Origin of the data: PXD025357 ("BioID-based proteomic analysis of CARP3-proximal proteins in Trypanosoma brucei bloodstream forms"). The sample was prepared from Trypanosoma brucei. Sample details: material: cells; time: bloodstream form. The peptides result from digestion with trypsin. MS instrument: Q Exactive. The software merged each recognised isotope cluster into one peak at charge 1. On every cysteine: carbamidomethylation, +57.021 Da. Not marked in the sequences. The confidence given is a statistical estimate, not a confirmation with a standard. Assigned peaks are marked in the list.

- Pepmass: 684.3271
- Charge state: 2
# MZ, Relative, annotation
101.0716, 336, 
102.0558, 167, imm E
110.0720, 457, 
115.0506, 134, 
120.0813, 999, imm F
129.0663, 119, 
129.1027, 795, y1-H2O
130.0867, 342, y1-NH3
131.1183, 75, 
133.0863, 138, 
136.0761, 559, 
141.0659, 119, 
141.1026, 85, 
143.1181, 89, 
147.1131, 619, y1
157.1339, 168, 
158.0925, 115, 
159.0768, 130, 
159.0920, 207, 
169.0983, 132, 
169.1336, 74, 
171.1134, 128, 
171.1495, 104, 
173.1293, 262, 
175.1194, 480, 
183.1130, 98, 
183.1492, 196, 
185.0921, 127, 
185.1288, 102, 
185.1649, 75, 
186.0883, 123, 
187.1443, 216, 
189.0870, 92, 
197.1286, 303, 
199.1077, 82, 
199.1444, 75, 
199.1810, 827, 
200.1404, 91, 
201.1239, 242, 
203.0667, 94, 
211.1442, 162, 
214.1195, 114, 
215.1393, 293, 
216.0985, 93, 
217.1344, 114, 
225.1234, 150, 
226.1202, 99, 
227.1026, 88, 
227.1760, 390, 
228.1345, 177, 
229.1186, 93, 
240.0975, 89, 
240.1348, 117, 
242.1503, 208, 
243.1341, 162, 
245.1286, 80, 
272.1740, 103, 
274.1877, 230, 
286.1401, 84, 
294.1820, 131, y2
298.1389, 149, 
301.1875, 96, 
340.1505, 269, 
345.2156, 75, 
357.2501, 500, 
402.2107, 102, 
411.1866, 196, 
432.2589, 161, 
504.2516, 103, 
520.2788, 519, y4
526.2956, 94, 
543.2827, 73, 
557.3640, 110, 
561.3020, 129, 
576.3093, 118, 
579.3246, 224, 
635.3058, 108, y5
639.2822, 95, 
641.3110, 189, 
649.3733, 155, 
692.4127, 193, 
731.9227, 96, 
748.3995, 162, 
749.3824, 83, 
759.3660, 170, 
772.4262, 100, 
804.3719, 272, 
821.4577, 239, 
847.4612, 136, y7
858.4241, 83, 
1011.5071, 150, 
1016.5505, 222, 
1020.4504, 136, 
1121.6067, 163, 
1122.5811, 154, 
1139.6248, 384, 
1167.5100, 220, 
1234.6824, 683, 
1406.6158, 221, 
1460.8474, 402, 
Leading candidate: GDGGSFVIDPEFK
Assignment confidence: very likely
Other contenders: none close
Modifications: none | Calculated mass: 1366.6405 Da | From protein: SEC7 domain-containing protein (Tb11.01.7610, Q381I9) | Position in protein: 18-30 | Taxon: Trypanosoma brucei | Order not fixed by the main ion series: G1-F6, V7-I8, P10-E11